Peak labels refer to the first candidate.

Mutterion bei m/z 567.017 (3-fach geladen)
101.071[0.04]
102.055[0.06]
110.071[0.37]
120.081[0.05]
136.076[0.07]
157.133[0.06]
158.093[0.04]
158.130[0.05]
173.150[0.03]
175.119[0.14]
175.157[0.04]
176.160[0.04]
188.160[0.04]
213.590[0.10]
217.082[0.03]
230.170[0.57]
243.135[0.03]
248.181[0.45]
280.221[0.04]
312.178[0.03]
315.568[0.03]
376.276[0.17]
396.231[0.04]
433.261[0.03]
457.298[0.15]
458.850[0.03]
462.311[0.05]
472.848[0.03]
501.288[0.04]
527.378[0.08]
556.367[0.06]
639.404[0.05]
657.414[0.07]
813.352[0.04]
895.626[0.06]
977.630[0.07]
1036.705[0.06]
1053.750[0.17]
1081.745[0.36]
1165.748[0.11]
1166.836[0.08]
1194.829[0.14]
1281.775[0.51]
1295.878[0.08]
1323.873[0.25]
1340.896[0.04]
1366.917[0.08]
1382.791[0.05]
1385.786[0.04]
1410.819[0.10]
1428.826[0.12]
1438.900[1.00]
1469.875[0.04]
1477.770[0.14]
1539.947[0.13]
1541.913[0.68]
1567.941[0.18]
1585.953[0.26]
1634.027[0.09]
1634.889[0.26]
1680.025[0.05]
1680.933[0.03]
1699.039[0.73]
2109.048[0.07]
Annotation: 472.848 b(2)^2 +(tmt)-K(tmt)K(tmt) | 1081.745 b(3) +H | 1194.829 b(4) +L | 1323.873 b(5) +E | 1438.900 b(6) +D | 1567.941 b(7) +E | 243.135 y(2)-H2O | 1053.750 a(3) | 1166.836 a(4) | 1295.878 a(5) | 1539.947 a(7) | 1699.039 precursor | 102.055 E immonium | 110.071 H immonium | 230.170 intact tag
First choice: (tmt)-K(tmt)K(tmt)HLEDEL
Certainty: very likely, 95%
Competing matches: nothing close
Elemental formula: C68[13C]12H134N15[15N]3O21 | Theoretical neutral mass: 1698.0285 Da | Share of listed intensity explained: 46% | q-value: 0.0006 | Measured neutral mass: 1698.029 Da | Order not fixed by the main ion series: K1-K2

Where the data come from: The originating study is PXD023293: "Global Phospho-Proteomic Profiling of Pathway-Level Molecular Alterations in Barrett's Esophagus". This sample is of Homo sapiens origin. Experimental condition: material: esophageal biopsy; multiplexed: Barrett's esophagus, paired adjacent normal and non-Barrett's control biopsies. Proteolytic enzyme: trypsin. Instrument: Q Exactive HF-X. Peaks come from MaxQuant's processed lists, in which most multiply charged fragments are given as 1+.